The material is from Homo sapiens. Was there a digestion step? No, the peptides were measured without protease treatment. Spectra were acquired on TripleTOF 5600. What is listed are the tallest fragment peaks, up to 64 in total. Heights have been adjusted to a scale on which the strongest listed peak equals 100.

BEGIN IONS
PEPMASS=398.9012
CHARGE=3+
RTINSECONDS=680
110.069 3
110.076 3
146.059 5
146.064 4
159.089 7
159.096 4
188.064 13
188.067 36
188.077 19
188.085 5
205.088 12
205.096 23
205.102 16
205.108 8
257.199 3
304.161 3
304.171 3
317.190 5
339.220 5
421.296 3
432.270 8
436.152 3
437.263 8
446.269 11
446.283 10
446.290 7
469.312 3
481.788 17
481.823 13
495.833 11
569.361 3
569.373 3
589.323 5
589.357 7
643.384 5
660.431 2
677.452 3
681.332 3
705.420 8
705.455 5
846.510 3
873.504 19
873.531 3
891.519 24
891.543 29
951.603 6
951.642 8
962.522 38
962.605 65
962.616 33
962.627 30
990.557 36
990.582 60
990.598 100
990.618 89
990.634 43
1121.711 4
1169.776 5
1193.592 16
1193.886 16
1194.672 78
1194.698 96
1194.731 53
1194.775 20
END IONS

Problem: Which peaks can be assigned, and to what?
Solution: 110.069: Imm-H, 159.089: Imm-W, 205.096: y1, 304.161: y2, 437.263: b8-H2O++, 446.269: b8++, 469.312: b4, 589.323: y5, 705.420: b6, 873.504: b8-H2O, 891.519: b8, 962.605: a9, 990.598: b9, 1194.672: p

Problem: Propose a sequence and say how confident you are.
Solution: RVGRHVVSVW (confidence 99%)

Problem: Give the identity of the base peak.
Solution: Assignment for m/z 990.598: b9, i.e. the first 9 residues (RVGRHVVSV), charge 1+.

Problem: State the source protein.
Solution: Angiopoietin-related protein 6 (ANGPTL6, Q8NI99), residues 277 to 286.

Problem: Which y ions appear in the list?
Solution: y1, y2 and y5.

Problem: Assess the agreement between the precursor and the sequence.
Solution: The computed m/z is 398.9000; the error is therefore +3.0 ppm.